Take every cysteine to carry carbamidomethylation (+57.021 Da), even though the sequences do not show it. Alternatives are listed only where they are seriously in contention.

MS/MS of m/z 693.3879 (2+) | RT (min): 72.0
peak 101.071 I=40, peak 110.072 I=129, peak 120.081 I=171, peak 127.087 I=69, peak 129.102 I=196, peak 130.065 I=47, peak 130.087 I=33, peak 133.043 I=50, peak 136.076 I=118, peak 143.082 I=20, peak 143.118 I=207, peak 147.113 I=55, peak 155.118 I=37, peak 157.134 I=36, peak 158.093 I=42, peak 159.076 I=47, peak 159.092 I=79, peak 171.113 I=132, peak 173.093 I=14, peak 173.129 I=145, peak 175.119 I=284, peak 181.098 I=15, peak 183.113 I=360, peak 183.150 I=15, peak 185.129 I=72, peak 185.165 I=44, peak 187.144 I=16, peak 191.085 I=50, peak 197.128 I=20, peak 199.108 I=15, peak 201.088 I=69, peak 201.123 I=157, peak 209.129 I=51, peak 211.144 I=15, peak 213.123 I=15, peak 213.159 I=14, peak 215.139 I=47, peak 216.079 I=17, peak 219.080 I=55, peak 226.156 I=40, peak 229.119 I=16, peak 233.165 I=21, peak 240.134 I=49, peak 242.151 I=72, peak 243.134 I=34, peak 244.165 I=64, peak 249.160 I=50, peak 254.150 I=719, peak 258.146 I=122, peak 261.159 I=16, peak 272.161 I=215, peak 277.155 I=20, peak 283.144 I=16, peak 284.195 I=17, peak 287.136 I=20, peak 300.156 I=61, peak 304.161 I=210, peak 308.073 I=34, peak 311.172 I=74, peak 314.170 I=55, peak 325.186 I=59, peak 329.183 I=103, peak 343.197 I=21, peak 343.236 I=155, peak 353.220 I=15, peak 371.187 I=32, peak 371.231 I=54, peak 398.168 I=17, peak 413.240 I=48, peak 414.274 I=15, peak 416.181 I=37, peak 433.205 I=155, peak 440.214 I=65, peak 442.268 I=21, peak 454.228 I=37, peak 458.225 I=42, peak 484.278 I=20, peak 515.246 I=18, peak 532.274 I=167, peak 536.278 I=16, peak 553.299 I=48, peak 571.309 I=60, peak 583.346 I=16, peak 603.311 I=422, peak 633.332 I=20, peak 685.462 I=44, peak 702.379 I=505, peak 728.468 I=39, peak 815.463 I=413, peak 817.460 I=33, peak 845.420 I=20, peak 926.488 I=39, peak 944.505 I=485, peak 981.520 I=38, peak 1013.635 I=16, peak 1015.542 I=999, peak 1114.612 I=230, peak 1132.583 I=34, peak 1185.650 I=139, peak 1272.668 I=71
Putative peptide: LSAVAELVAVEER
How sure: confident
PTMs: none
Formula: C60H104N16O21
Error: +3.6 ppm
Matched intensity: 76%
Bonds covered: 11 of 12
Protein match: Fibrinogen C-terminal domain-containing protein (DPMN_177875, A0A9D4IJD2)
Taxon: Dreissena polymorpha
Precursor neutral mass: 1384.761 Da
Annotation: y1 +R 175.119 | y2 +E 304.161 | y3 +E 433.205 | y4 +V 532.274 | y5 +A 603.311 | y6 +V 702.379 | y7 +L 815.463 | y8 +E 944.505 | y9 +A 1015.542 | y10 +V 1114.612 | y11 +A 1185.650 | b2 +LS 201.123 | b3 +A 272.161 | b4 +V 371.231 | b5 +A 442.268 | b6 +E 571.309 | y1-NH3 158.093 | y2-NH3 287.136 | y3-NH3 416.181 | y4-NH3 515.246 | y8-H2O 926.488 | b2-H2O 183.113 | b3-H2O 254.150 | b4-H2O 353.220 | b6-H2O 553.299 | a2 173.129 | a3 244.165 | a4 343.236 | a5 414.274 | internal AV-CO 143.118 | internal SA 159.076 | internal AV 171.113 | internal AE-CO 173.093 | internal LV-CO 185.165 | internal AE 201.088 | internal LV 213.159 | internal EL-CO 215.139 | internal VE 229.119 | internal SAV-H2O 240.134 | internal AVA 242.151 | internal EL 243.134 | internal SAV 258.146 | internal LVA 284.195 | internal VAE 300.156 | internal AEL 314.170 | internal SAVA 329.183 | internal VAEL 413.240

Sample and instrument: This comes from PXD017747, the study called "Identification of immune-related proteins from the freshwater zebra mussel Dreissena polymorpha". The sample was obtained from Dreissena polymorpha. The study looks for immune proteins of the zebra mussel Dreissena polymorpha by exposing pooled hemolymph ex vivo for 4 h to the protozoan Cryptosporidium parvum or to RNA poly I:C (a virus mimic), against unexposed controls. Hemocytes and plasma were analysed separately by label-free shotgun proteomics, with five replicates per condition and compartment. Digestion enzyme: trypsin. Mass spectrometer used: Q Exactive HF.